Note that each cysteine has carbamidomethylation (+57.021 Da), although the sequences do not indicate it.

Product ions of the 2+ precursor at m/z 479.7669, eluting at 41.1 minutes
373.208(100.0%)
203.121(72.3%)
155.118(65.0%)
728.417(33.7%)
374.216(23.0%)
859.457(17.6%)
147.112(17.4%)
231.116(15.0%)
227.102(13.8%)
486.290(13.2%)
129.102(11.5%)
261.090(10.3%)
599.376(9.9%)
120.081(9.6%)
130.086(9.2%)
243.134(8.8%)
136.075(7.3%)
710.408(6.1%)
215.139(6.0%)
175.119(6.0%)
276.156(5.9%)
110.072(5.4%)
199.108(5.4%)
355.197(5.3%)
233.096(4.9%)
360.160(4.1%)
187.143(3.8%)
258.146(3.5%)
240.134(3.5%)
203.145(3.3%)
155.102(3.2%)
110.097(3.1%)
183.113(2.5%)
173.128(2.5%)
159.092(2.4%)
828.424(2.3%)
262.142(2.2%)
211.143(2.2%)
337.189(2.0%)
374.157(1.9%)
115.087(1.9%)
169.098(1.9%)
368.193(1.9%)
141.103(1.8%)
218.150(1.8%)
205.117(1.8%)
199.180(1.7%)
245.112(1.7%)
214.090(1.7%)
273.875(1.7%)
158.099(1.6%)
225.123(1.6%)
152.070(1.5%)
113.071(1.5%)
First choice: VMELLPEK
Match probability: 0.99
Molecular formula: C43H75N9O13S | Precursor mass error: -1.3 ppm | Explained intensity: 69% | Bond coverage: 7 of 7 | Protein's organism: Mus musculus | Observed mass: 957.519 Da
Marked peaks: y1-H2O = 129.102, y1-NH3 = 130.086, y1 = 147.112, internal PE-CO = 199.108, a2 = 203.121, internal LP = 211.143, internal EL-CO = 215.139, internal EL-H2O = 225.123, internal PE = 227.102, b2 = 231.116, internal ME-CO = 233.096, internal EL = 243.134, y2-H2O = 258.146, internal ME = 261.090, y2 = 276.156, y3-H2O = 355.197, b3 = 360.160, y3 = 373.208, y4 = 486.290, y5 = 599.376, y6-H2O = 710.408, y6 = 728.417, y7 = 859.457

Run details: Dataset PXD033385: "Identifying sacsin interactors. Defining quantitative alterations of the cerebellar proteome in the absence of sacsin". The study covers Homo sapiens and Mus musculus. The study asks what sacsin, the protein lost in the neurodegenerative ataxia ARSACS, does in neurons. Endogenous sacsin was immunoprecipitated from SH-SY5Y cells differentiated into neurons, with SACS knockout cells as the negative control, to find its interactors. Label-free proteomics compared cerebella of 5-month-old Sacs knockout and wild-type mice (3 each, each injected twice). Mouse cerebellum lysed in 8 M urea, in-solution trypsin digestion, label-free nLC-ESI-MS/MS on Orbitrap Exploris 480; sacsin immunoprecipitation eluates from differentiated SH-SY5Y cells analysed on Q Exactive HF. Sample details: strain: C57BL/6; material: cerebellum; genotype: Sacs knockout; extract: whole tissue lysate (8 M urea); method: Orbitrap Exploris 480. Proteolysis: trypsin. Fragmented using HCD.